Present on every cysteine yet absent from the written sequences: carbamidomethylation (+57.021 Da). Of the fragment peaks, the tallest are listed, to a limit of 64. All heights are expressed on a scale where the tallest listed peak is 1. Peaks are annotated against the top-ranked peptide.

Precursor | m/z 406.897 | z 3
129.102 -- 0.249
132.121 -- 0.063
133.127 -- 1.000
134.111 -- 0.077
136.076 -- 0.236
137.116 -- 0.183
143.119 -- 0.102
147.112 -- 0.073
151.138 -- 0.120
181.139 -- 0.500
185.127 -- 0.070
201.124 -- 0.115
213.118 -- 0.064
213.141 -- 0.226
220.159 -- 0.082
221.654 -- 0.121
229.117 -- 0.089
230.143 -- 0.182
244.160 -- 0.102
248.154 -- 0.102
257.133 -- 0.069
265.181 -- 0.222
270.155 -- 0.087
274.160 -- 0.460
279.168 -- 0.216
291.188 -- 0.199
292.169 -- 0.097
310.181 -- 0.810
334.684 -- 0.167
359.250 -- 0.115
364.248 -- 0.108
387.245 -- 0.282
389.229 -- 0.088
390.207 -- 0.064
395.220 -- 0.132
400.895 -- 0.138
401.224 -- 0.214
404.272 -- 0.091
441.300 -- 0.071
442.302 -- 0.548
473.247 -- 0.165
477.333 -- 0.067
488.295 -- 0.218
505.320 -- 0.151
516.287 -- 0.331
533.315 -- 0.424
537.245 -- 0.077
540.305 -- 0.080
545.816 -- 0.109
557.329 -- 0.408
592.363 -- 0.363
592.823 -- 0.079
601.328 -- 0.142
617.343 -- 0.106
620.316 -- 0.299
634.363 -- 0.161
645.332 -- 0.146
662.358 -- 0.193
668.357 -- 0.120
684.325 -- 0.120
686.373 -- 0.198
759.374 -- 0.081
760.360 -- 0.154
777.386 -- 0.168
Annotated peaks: y1 +R[+6.0201] 181.14 | y2 +E 310.18 | y3 +K[+4.0251] 442.30 | y3++ 221.65 | y4 +D 557.33 | y4++ 279.17 | y5 +E 686.37 | y8++ +R[+6.0201]LE 545.82 | b2 +QR[+6.0201] 291.19 | b3 +L 404.27 | b4 +E 533.32 | b5 +E 662.36 | b6 +D 777.39 | y2-H2O 292.17 | y3-NH3++ 213.14 | y4-NH3 540.31 | y5-H2O 668.36 | y5-H2O++ 334.68 | b2-NH3 274.16 | b3-NH3 387.25 | b4-NH3 516.29 | b5-NH3 645.33 | b6-H2O 759.37 | b6-NH3 760.36 | a4 505.32 | a5 634.36 | precursor-H2O+++ 400.90 | precursor-NH3+++ 401.22 | internal DK[+4.0251]-CO 220.16 | internal DK[+4.0251] 248.15
Shortlist: {"QR[+6.0201]LEEDK[+4.0251]ER[+6.0201]": "very strong"}
PTMs: a heavy SILAC label on R2, a SILAC label on K7 and a heavy SILAC label on R9
Chemical formula: C36[13C]12H79[2H]4N17O19
Monoisotopic mass: 1217.6705 Da
Matched intensity: 57%
Protein match: Ensconsin (MAP7, Q14244)
Observed mass: 1217.669 Da

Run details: This one is from Homo sapiens. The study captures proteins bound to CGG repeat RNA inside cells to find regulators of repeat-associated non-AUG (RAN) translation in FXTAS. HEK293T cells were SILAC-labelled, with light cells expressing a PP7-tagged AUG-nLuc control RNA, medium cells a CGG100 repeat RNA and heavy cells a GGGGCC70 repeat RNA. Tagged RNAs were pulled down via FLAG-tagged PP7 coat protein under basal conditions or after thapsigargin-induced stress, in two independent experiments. Sample conditions: strain: HEK293T; material: cells; extract: FLAG pull-down of PP7-tagged RNA. The peptides result from digestion with trypsin. The fragmentation method was HCD, and the measurements were made on Orbitrap Fusion.